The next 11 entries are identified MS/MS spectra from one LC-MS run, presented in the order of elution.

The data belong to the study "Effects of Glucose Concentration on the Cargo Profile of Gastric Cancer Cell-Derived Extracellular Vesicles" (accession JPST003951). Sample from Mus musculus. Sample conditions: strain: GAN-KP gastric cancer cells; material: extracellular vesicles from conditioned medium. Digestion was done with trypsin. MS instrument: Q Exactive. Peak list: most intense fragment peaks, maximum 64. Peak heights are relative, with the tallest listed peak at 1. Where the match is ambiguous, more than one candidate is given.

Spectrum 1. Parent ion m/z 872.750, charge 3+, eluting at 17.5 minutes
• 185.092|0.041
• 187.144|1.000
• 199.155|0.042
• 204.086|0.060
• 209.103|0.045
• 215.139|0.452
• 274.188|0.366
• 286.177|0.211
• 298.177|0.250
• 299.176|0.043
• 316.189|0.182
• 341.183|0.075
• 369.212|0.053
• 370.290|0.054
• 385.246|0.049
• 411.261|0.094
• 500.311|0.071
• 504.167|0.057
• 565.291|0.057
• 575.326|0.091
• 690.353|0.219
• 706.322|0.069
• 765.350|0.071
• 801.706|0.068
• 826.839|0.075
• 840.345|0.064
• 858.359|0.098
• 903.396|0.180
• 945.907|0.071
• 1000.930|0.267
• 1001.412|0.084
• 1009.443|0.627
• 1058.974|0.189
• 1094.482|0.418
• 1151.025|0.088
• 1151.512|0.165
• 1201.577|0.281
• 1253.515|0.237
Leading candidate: TITIAVPDKATHDGSSC(cam)GDDRNSAK
How sure: fairly high
Alternatives: none
Monoisotopic mass: 2615.2246 Da
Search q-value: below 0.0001
Fragment matches: 187.144 (a2), 1009.443 (y19^2+), 215.139 (b2), 1094.482 (y21^2+), 1201.577 (y23^2+), 1000.930 (y19-NH3^2+), 298.177 (b3-H2O), 1253.515 (y12), 690.353 (y6), 286.177 (int. TIA), 1058.974 (y20^2+), 316.189 (b3), 903.396 (y17^2+), 411.261 (b4-H2O), 575.326 (y5), 1151.025 (y22^2+), 341.183 (int. PDK), 500.311 (b5), 385.246 (int. TIAV)

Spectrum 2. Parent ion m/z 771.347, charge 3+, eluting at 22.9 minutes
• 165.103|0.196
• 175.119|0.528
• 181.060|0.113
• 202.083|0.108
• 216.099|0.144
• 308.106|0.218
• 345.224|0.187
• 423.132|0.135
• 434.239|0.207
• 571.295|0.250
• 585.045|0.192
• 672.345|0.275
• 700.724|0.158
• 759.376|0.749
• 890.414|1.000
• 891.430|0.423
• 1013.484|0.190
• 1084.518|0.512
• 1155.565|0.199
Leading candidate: FC(cam)DEKVSVDENVMSTHSTAR
How sure: fairly high
Alternatives: none
Monoisotopic mass: 2311.0209 Da
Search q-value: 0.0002
Fragment matches: 890.414 (y8), 759.376 (y7), 175.119 (y1), 672.345 (y6), 571.295 (y5), 308.106 (b2), 434.239 (y4), 165.103 (y3-H2O^2+), 423.132 (b3)

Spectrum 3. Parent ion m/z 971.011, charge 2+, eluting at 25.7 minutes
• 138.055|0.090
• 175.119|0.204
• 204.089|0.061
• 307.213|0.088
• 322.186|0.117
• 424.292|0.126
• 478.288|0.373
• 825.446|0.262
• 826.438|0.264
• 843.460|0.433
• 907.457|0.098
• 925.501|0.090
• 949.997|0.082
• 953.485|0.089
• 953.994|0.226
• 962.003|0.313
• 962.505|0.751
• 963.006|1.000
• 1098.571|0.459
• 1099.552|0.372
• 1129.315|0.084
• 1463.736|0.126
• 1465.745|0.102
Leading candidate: KPVVGQC(cam)TIDHLDRFR
How sure: fairly high
Alternatives: none
Monoisotopic mass: 1940.0050 Da
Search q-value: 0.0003
Fragment matches: 963.006 (p-NH3^2+ isotope), 962.505 (p-NH3^2+), 1098.571 (b10), 843.460 (y6), 478.288 (y3), 962.003 (p-H2O^2+), 826.438 (y6-NH3), 825.446 (y6-H2O), 175.119 (y1), 424.292 (b4), 1463.736 (b13), 322.186 (y2), 307.213 (b3-H2O)

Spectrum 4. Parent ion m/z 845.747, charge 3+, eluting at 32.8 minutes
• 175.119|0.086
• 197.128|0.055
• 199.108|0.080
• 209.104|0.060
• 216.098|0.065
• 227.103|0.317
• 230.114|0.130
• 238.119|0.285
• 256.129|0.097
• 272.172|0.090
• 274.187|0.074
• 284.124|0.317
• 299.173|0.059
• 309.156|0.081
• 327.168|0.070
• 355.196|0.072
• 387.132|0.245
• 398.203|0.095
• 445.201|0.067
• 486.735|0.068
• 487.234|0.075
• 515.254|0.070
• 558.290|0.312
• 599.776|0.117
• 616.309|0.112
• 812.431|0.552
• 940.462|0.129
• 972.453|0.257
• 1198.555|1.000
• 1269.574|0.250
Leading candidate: TQSQLPADVPGTAAPEC(cam)PVTENPR
How sure: high
Alternatives: none
Monoisotopic mass: 2534.2071 Da
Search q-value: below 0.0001
Fragment matches: 1198.555 (y10), 812.431 (y7), 227.103 (int. PE), 284.124 (int. PAD), 558.290 (b5), 238.119 (int. PGT-H2O), 972.453 (y8), 1269.574 (y11), 387.132 (int. PEC(cam)), 230.114 (b2), 940.462 (b9), 599.776 (y10^2+), 616.309 (y5), 256.129 (int. PGT), 398.203 (y7-NH3^2+), 272.172 (y2), 175.119 (y1), 199.108 (int. PE-CO), 487.234 (y8^2+ isotope), 355.196 (int. VPGT), 327.168 (int. PGTA), 515.254 (y4), 486.735 (y8^2+), 445.201 (b4), 216.098 (int. QS), 197.128 (int. VP)

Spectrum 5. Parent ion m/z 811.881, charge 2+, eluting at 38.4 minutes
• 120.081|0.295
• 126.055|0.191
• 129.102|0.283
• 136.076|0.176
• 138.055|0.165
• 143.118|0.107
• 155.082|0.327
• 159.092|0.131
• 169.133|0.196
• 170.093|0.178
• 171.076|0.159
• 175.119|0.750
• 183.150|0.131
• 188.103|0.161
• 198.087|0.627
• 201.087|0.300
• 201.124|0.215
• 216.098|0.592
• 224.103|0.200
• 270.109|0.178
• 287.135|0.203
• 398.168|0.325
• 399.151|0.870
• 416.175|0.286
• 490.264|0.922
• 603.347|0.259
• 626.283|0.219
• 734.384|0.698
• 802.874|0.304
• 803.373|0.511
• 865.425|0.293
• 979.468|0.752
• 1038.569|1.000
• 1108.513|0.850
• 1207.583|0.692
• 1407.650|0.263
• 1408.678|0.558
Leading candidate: QSAEVENMMISVER
How sure: high
Alternatives: none
Monoisotopic mass: 1621.7440 Da
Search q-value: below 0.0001
Fragment matches: 490.264 (y4), 399.151 (b4-NH3), 1108.513 (y9), 979.468 (y8), 175.119 (y1), 734.384 (y6), 1207.583 (y10), 198.087 (b2-H2O), 216.098 (b2), 803.373 (p-NH3^2+), 398.168 (b4-H2O), 802.874 (p-H2O^2+), 201.087 (int. AE), 865.425 (y7), 416.175 (b4), 1407.650 (y12), 603.347 (y5), 626.283 (b6-H2O), 201.124 (int. IS), 287.135 (b3), 270.109 (b3-NH3), 188.103 (a2)

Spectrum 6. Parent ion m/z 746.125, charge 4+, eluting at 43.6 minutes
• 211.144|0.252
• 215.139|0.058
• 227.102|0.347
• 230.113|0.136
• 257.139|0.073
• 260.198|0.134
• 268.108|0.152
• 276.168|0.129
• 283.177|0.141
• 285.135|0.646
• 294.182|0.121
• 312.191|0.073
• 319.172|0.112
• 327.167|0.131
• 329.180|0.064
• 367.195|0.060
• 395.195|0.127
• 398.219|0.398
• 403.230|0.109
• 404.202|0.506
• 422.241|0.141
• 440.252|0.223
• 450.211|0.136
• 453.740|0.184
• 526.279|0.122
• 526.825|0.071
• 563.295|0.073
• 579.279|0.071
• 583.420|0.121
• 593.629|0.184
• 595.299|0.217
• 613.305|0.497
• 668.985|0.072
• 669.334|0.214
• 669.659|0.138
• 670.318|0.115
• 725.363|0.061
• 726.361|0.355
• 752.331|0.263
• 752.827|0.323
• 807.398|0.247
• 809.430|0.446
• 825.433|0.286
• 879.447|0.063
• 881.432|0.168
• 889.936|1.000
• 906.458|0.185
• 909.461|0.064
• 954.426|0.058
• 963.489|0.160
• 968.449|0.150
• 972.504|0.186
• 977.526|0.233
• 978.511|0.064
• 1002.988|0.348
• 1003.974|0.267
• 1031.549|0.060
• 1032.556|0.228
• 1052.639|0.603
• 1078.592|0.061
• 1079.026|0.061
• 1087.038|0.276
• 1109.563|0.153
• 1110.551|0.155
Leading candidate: FHIQSPVPAPEPGKNTGDHFVLYMGSR
How sure: high
Alternatives: none
Monoisotopic mass: 2980.4654 Da
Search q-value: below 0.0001
Fragment matches: 889.936 (y16^2+), 285.135 (b2), 613.305 (b5), 809.430 (b7), 398.219 (b3), 726.361 (y6), 1002.988 (y18^2+), 227.102 (int. PE), 825.433 (y7), 1087.038 (y20^2+), 977.526 (b9), 595.299 (b5-H2O), 972.504 (y8), 593.629 (y16^3+), 453.740 (b8^2+), 881.432 (y16-NH3^2+), 1109.563 (y9), 283.177 (int. PGK), 450.211 (y4), 395.195 (int. PAPE), 526.279 (b4), 294.182 (int. PVP), 319.172 (y3), 257.139 (a2), 668.985 (y18^3+), 329.180 (int. IQS), 879.447 (b17^2+), 1079.026 (b20^2+)

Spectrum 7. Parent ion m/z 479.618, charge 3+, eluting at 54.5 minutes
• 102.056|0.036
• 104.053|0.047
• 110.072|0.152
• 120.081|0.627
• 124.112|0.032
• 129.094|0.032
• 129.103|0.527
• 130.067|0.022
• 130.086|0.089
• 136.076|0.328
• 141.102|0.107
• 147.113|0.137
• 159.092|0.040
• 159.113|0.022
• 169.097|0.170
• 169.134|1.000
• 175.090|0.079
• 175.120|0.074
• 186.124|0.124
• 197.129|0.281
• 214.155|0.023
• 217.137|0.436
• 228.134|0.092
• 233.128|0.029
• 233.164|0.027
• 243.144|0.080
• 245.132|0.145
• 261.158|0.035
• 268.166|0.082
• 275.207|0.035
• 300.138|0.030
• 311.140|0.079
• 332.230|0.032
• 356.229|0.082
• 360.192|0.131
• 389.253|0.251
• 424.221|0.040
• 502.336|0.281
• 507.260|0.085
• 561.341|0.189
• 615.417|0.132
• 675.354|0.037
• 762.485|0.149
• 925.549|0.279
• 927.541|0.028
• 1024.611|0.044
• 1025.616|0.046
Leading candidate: IMAPVYFILGGKK
How sure: high
Alternatives: none
Monoisotopic mass: 1435.8261 Da
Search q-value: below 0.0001
Fragment matches: 169.134 (int. PV-CO), 120.081 (immonium F), 129.103 (y1-H2O), 217.137 (a2), 136.076 (immonium Y), 502.336 (y5), 197.129 (int. PV), 925.549 (y8), 389.253 (y4), 561.341 (y10^2+), 169.097 (int. AP), 762.485 (y7), 245.132 (b2), 147.113 (y1), 615.417 (y6), 360.192 (int. PVY), 186.124 (int. GK), 141.102 (int. AP-CO), 228.134 (int. LGG), 130.086 (y1-NH3), 507.260 (int. PVYF), 356.229 (int. LGGK), 268.166 (int. APV), 243.144 (int. GGK), 311.140 (int. YF), 104.053 (immonium M), 1025.616 (y9 isotope), 1024.611 (y9), 424.221 (int. YFI), 675.354 (b6), 275.207 (y2), 261.158 (int. FI), 332.230 (y3), 300.138 (int. MAP), 233.164 (int. FI-CO)

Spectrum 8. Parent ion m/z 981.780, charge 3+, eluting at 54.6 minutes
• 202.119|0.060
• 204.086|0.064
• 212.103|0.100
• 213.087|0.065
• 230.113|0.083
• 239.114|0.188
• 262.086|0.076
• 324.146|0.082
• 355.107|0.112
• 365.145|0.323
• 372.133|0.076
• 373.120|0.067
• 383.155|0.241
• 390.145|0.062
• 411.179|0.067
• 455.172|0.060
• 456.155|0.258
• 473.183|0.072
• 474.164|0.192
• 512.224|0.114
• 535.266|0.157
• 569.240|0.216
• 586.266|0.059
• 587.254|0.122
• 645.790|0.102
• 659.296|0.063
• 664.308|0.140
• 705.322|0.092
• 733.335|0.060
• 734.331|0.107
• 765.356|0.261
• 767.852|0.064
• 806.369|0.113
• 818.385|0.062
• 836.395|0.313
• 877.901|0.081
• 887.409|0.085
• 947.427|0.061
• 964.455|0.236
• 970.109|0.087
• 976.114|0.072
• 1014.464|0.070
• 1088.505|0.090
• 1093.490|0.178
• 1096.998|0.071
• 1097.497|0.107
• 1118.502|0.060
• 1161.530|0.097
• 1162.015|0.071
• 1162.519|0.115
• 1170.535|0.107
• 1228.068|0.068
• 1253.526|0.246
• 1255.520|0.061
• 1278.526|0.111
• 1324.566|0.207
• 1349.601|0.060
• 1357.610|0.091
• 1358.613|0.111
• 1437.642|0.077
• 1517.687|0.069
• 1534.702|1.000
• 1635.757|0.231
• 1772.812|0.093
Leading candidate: QTC(cam)TLFFSWHTPLAC(cam)EQATEC(cam)TVR
How sure: high
Alternatives: none
Monoisotopic mass: 2942.3150 Da
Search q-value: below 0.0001
Fragment matches: 1534.702 (y13), 836.395 (y7), 765.356 (y6), 1253.526 (y10), 964.455 (y8), 1635.757 (y14), 1324.566 (y11), 474.164 (b4-NH3), 239.114 (int. HT), 1093.490 (y9), 535.266 (y4), 664.308 (y5), 587.254 (b5-NH3), 1162.519 (y19-NH3^2+ isotope), 512.224 (int. SWHT), 1170.535 (y19^2+), 1097.497 (y18^2+ isotope), 645.790 (b10-H2O^2+), 212.103 (b2-H2O), 1161.530 (y19-H2O^2+), 1772.812 (y15), 705.322 (b11^2+), 1357.610 (y22^2+), 230.113 (b2), 324.146 (y5-NH3^2+), 877.901 (y15-H2O^2+), 1437.642 (y12), 262.086 (int. TC(cam)), 372.133 (b3-H2O), 473.183 (b4-H2O), 976.114 (p-NH3^3+), 1162.015 (y19-NH3^2+), 1096.998 (y18^2+), 1014.464 (y17-H2O^2+), 1517.687 (y13-NH3), 373.120 (b3-NH3), 411.179 (int. SWH), 213.087 (b2-NH3), 767.852 (y13^2+), 818.385 (y14^2+), 390.145 (b3), 947.427 (y8-NH3), 733.335 (b6-H2O), 202.119 (a2), 586.266 (b5-H2O)

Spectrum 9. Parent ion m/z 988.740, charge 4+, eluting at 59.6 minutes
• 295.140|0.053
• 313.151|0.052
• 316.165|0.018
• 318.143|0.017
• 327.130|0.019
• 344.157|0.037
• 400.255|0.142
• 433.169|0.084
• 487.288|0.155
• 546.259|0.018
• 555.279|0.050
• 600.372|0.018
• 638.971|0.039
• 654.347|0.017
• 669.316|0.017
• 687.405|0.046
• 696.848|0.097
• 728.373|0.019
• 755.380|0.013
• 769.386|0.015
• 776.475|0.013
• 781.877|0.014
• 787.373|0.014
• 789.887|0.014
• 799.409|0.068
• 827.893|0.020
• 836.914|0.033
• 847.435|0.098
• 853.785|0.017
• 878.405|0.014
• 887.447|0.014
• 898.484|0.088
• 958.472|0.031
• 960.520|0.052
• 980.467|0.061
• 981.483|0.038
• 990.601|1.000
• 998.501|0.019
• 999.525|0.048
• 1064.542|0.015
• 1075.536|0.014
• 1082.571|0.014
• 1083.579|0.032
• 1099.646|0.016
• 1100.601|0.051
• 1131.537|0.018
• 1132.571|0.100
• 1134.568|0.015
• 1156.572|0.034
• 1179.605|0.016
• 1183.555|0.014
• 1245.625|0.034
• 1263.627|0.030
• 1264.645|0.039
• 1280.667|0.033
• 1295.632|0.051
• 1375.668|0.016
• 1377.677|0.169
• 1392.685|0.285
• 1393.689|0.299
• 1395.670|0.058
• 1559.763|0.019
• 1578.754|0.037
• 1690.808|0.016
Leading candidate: VFSVGTHAVTTYNPNTLEVTNQWPYGDIC(cam)SISPVGK
How sure: fairly high
Alternatives: none
Monoisotopic mass: 3950.9149 Da
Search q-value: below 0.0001
Fragment matches: 1393.689 (y13 isotope), 1392.685 (y13), 1377.677 (b13), 487.288 (y5), 400.255 (y4), 1132.571 (y11), 847.435 (y8), 696.848 (y13^2+), 898.484 (b9), 433.169 (int. PYGD), 799.409 (b8), 295.140 (int. PNT-H2O), 313.151 (int. PNT), 960.520 (y9), 1295.632 (y12), 555.279 (int. PNTLE), 999.525 (b10), 687.405 (y7), 344.157 (int. TNQ), 1578.754 (y14), 1245.625 (b12-H2O), 1263.627 (b12), 728.373 (b7), 546.259 (int. PYGDI), 600.372 (y6), 316.165 (b3-H2O), 654.347 (int. PNTLEV), 318.143 (int. PYG), 1375.668 (y13-NH3), 789.887 (y14^2+), 1082.571 (b11-H2O), 1075.536 (y10)

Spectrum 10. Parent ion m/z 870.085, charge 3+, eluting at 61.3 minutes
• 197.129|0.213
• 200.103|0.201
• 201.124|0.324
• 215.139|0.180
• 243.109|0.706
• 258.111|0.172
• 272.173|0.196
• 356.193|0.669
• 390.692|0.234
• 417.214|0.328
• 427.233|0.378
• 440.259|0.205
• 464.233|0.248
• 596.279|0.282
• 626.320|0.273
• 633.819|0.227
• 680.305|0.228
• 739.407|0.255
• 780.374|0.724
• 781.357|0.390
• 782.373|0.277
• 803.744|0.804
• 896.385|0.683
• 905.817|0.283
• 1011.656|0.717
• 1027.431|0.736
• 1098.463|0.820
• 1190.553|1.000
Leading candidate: NQLAAQIQEAQAMLAMDTSETSEK
How sure: fairly high
Alternatives: none
Monoisotopic mass: 2607.2156 Da
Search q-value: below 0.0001
Fragment matches: 1098.463 (y10), 1027.431 (y9), 243.109 (b2), 896.385 (y8), 356.193 (b3), 781.357 (y7), 427.233 (b4), 626.320 (b6), 739.407 (b7), 464.233 (y4), 680.305 (y6), 200.103 (int. AQ)

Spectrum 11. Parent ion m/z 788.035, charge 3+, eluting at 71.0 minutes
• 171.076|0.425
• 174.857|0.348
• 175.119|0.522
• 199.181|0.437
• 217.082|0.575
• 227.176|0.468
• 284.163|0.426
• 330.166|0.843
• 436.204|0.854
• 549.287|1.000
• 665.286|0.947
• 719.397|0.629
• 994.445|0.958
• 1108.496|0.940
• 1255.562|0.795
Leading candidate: M(ox)STSELISELFNDC(cam)GLLDSSK
How sure: fairly high
Alternatives: none
Monoisotopic mass: 2361.0716 Da
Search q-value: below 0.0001
Fragment matches: 549.287 (y5), 994.445 (b9), 665.286 (b6), 1108.496 (y10), 436.204 (y4), 330.166 (int. SEL), 1255.562 (y11), 719.397 (y7), 217.082 (int. SE), 227.176 (int. LI), 199.181 (int. LI-CO), 171.076 (b2-CH4SO)